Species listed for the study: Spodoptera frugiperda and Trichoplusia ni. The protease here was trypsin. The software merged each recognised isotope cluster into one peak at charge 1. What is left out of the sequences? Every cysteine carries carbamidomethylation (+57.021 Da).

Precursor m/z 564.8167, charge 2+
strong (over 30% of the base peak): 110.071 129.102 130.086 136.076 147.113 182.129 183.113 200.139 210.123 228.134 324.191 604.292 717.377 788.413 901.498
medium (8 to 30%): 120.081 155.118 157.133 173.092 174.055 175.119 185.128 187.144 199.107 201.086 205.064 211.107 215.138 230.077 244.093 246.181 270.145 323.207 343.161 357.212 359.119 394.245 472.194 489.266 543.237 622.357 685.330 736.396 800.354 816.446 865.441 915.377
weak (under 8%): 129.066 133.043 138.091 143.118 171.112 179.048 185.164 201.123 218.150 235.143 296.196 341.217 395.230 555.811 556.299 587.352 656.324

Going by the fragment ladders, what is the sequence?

The uncharged mass of the precursor at m/z 564.8167 (2+) is 1127.619 Da.

y-ion series, C-terminus onward, starting at 19.018 (water plus a proton):
y1 147.113: +128.095 = K
y2 246.181: +99.068 = V
y4 489.266: +243.085 = a gap that could be D + Q, or E + N, or G + W
y5 604.292: +115.026 = D
y6 717.377: +113.085 = L/I
y7 788.413: +71.036 = A
y8 901.498: +113.085 = L/I
From the final y ion to the full peptide (MH+): 227.13 = a gap that could be A + R, or L/I + N, or Q + V

b series, read from the N-terminus, beginning at a proton (1.007):
b2 228.134: +227.127 = a gap that could be A + R, or L/I + N, or Q + V
b3 341.217: +113.083 = L/I

Reading, N- to C-terminus: <227.127>LALD<243.085>VK (unresolved stretches are given as masses). Each L may be isoleucine.

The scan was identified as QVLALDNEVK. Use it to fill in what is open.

227.127: QV, 227.127 by calculation
243.085: NE, 243.086 by calculation
The whole peptide comes to 1127.619 Da, against 1127.619 measured.

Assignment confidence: almost certain
Assigned peaks: {"147.11": "y1", "246.18": "y2", "489.27": "y4", "604.29": "y5", "717.38": "y6", "788.41": "y7", "901.50": "y8", "228.13": "b2", "341.22": "b3", "129.10": "y1-18", "130.09": "y1-17", "357.21": "y3-18", "210.12": "b2-18", "211.11": "b2-17", "323.21": "b3-18", "324.19": "b3-17", "394.25": "b4-18", "395.23": "b4-17", "622.36": "b6-18", "736.40": "b7-18", "865.44": "b8-18", "200.14": "a2", "555.81": "p-18^2", "556.30": "p-17^2", "157.13": "LA-28 internal", "185.13": "LA internal", "230.08": "DN internal", "244.09": "NE internal", "343.16": "LDN internal", "359.12": "DNE internal"}